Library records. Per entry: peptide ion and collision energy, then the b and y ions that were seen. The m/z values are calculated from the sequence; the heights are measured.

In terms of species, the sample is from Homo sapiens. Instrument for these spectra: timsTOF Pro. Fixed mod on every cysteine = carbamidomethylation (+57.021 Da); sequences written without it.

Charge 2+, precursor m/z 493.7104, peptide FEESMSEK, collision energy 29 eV
276.155  574 <y2>
277.118  528 <b2>
363.187  597 <y3>
406.161  235 <b3>
493.193  632 <b4>
494.228  551 <y4>
581.260  861 <y5>
710.303  999 <y6>
839.345  568 <y7>

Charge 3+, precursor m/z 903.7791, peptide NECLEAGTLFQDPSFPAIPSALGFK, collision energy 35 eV
404.123  551 <b3>
500.795  871 <y10++>
517.208  567 <b4>
646.250  887 <b5>
666.372  999 <y13++>
717.287  496 <b6>
719.409  440 <y7>
774.309  551 <b7>
787.914  767 <y15++>
832.493  576 <y8>
861.448  895 <y16++>
875.356  663 <b8>
903.530  631 <y9>
988.440  480 <b9>
997.025  807 <y19++>
1000.583  384 <y10>
1097.065  583 <y21++>
1135.509  599 <b10>
1147.651  607 <y11>
1331.736  408 <y13>
1378.594  456 <b12>
1446.763  623 <y14>

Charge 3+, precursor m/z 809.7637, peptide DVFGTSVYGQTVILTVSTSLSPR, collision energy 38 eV
272.172  999 <y2>
359.204  350 <y3>
472.288  430 <y4>
520.240  291 <b5>
559.320  240 <y5>
660.367  455 <y6>
706.341  270 <b7>
747.400  451 <y7>
846.468  341 <y8>
869.404  266 <b8>
947.516  211 <y9>
954.525  341 <y18++>
1060.600  434 <y10>
1173.684  232 <y11>
1254.600  93 <b12>
1373.800  240 <y13>
1501.858  207 <y14>

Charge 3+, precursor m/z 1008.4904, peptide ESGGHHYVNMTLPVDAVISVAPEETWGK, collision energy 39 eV
663.798  923 <b12++>
846.399  723 <y7>
849.441  999 <y16++>
854.891  923 <b16++>
867.374  228 <b8>
917.436  380 <y8>
1054.017  752 <b20++>
1103.537  428 <y10>
1112.458  447 <b10>
1216.621  114 <y11>